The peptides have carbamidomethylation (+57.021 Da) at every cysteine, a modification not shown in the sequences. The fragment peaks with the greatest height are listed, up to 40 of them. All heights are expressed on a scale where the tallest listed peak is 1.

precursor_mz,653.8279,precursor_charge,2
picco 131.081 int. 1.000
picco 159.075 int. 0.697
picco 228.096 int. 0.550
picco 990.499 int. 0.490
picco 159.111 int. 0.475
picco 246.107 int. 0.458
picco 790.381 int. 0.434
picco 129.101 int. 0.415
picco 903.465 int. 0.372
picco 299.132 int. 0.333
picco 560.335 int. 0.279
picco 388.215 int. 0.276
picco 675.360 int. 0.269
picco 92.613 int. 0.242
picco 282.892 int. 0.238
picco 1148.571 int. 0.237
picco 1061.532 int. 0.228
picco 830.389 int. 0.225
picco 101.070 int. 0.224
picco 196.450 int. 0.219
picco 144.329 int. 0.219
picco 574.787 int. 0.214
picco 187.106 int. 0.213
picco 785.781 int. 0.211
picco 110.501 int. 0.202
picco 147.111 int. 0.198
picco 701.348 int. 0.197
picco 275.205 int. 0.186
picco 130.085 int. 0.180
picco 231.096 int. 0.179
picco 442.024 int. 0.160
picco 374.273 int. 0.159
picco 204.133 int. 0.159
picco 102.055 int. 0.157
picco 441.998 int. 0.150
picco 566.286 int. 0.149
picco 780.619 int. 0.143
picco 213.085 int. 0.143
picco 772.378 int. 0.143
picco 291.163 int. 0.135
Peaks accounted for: 102.055 (imm E); 129.101 (y1-H2O); 130.085 (y1-NH3); 131.081 (a2); 147.111 (y1); 159.075 (b2); 228.096 (b3-H2O); 246.107 (b3); 275.205 (y2); 299.132 (b4-H2O); 374.273 (y3); 560.335 (y5); 574.787 (y11++); 675.360 (y6); 772.378 (y7-H2O); 790.381 (y7); 903.465 (y8); 990.499 (y9); 1061.532 (y10); 1148.571 (y11)
Sequences that fit:
* SASASLDDGEVKK, firm
Elemental formula: C53H91N15O23 | Theoretical neutral mass: 1305.6412 Da | Explained intensity: 63% | Bonds covered: 10 of 12 | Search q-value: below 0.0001 | Protein's organism: Sparus aurata | Precursor neutral mass: 1305.641 Da

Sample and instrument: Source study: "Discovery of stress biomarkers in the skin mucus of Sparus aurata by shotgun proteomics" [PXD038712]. This sample is of Sparus aurata origin. Sample conditions: material: skin mucus; treatment: repeated net-handling. The digest was prepared with trypsin. The instrument in this experiment was Q Exactive.